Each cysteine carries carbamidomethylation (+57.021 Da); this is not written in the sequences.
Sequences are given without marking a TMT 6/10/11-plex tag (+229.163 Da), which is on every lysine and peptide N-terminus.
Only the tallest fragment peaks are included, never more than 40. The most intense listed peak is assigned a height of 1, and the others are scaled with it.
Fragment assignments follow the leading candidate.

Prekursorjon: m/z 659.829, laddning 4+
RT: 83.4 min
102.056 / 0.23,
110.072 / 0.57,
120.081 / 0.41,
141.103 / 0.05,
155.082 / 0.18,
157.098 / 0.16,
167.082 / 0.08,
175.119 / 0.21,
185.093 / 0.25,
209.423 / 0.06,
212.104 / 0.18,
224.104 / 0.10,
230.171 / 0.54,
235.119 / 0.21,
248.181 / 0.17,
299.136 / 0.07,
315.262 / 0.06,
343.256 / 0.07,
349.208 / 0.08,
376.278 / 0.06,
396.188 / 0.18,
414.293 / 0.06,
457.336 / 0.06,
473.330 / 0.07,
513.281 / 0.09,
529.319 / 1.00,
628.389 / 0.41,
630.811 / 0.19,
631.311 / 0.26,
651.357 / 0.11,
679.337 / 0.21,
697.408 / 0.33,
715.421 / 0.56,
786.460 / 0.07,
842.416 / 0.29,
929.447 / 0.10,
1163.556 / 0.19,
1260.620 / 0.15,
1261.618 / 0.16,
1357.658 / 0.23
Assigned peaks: 175.119 y1+, 513.281 y5+, 343.256 b1+, 414.293 b2+, 529.319 b3+, 628.389 b4+, 715.421 b5+, 786.460 b6+, 842.416 y8-H3PO4+, 929.447 y9-H3PO4+, 1163.556 y11-H3PO4+, 1260.620 y12-H3PO4+, 630.811 y12-H3PO4++, 1357.658 y13-H3PO4+, 679.337 y13-H3PO4++, 697.408 b5-H2O+, 315.262 a1+, 155.082 int GP, 157.098 int PS-CO, 167.082 int PS-H2O, 185.093 int PS, 212.104 int GGP, 235.119 int PH, 299.136 int PSGG, 396.188 int PSGGP, 110.072 Imm-H, 230.171 whole tag, 631.311 y12-H3PO4++ isotope, 1261.618 y12-H3PO4+ isotope
Assignment: LADVSAPSGGPPPPHSPYS[+79.9663]GPPSR - 80%; else LADVSAPSGGPPPPHS[+79.9663]PYSGPPSR - 15%

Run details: Organism: Mus musculus. Conditions of this sample: method: TMT labelled, phosphopeptide enrichment, LC-MS/MS. Peptides were produced with trypsin as the protease. Acquired with HCD fragmentation.